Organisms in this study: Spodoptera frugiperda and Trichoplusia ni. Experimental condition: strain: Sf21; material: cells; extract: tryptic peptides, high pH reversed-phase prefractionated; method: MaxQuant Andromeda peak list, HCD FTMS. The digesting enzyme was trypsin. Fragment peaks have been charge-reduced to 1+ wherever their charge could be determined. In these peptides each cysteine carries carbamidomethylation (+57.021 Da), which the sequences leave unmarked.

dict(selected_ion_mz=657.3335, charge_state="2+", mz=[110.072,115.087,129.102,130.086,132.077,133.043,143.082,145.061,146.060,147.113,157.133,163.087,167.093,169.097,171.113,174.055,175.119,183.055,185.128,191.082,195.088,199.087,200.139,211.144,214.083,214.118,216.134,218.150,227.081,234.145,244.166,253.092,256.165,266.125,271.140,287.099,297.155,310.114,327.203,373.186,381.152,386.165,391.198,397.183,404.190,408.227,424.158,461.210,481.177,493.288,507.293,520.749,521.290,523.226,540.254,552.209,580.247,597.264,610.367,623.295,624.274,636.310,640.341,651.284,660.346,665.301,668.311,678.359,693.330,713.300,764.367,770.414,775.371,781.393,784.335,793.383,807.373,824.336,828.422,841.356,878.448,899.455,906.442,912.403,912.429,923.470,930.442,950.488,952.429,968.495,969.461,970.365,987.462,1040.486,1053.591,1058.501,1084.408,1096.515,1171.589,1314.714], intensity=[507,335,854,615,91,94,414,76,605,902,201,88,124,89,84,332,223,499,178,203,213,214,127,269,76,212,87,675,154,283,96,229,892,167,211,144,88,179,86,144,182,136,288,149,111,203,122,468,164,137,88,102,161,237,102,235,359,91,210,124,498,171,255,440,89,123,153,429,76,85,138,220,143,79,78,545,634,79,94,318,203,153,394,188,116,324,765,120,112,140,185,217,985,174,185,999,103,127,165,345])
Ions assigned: y1 +K 147.113, y2 +A 218.150, y3 +W[+3.9949] 408.227, y4 +V 507.293, y6 +GN 678.359, y7 +D 793.383, y8 +H 930.442, y9 +G 987.462, y10 +A 1058.501, y11 +I 1171.589, b2 +AA 143.082, b3 +I 256.165, b4 +A 327.203, b7 +GHD 636.310, b8 +G 693.330, b9 +N 807.373, b9^2+ 404.190, b10 +V 906.442, b11 +W[+3.9949] 1096.515, y1-H2O 129.102, y1-NH3 130.086, y2-H2O 200.139, y3-NH3 391.198, y7-H2O 775.371, y8-H2O 912.429, y9-H2O 969.461, y10-H2O 1040.486, y10-H2O^2+ 520.749, b11-NH3^2+ 540.254, a2 115.087, a10 878.448, int AI-CO 157.133, int GH-CO 167.093, int AI 185.128, int GH 195.088, int NV 214.118, int HD 253.092, int AGH 266.125, int GNV 271.140, int DGN 287.099, int GHD 310.114, int AGHD 381.152, int DGNV 386.165, int HDGN 424.158, H immonium 110.072
First choice: AAIAGHDGNVW[+3.9949]AK
How sure: 90%
Lower-ranked matches: none
Mods: oxidation to kynurenine on W11
Error: +0.0 ppm
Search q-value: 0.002
Residues whose order the peaks leave open: none